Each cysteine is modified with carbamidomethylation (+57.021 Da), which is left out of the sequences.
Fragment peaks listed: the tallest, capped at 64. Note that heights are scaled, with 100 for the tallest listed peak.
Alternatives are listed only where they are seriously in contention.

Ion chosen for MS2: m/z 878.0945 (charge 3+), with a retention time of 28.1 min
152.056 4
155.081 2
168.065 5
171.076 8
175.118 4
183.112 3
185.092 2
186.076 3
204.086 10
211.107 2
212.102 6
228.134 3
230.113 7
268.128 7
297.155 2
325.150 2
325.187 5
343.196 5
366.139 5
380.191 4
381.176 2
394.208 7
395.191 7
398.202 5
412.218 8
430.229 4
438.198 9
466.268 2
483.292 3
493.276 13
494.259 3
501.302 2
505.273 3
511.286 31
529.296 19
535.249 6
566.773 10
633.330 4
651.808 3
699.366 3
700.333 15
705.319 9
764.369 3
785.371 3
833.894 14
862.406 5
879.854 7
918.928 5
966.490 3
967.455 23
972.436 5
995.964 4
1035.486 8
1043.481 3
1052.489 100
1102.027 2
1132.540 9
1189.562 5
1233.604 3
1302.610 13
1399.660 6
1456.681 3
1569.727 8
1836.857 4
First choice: QTISVP[Oxidation]GPP[Oxidation]GPP[Oxidation]GPP[Oxidation]GPP[Oxidation]GTMGASSGVR
Confidence: moderate
Matched peaks:
155.081	GP internal
171.076	P[Oxidation]G internal
175.118	y1+
183.112	PP[Oxidation]-CO internal
211.107	PP[Oxidation] internal
212.102	b2-H2O+
230.113	b2+
268.128	P[Oxidation]GP internal
325.150	GPP[Oxidation]G internal
325.187	b3-H2O+
343.196	b3+
381.176	P[Oxidation]GPP[Oxidation] internal
412.218	b4-H2O+
430.229	b4+
438.198	P[Oxidation]GPP[Oxidation]G internal
501.302	a5+
505.273	y5+
511.286	b5-H2O+
529.296	b5+
535.249	P[Oxidation]GPP[Oxidation]GP internal
566.773	y12++
633.330	y7+
651.808	y14++
699.366	b7+
700.333	y15++
764.369	y8+
785.371	y17++
833.894	y18++
862.406	y19++
918.928	y20++
966.490	b10+
967.455	y21++
995.964	y22++
1035.486	y11+
1043.481	y23-H2O++
1052.489	y23++
1102.027	y24++
1132.540	y12+
1189.562	y13+
1233.604	b13+
1302.610	y14+
1399.660	y15+
1456.681	y16+
1569.727	y17+
1836.857	y20+

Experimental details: Proteolysis was carried out with trypsin. Fragmentation used: HCD.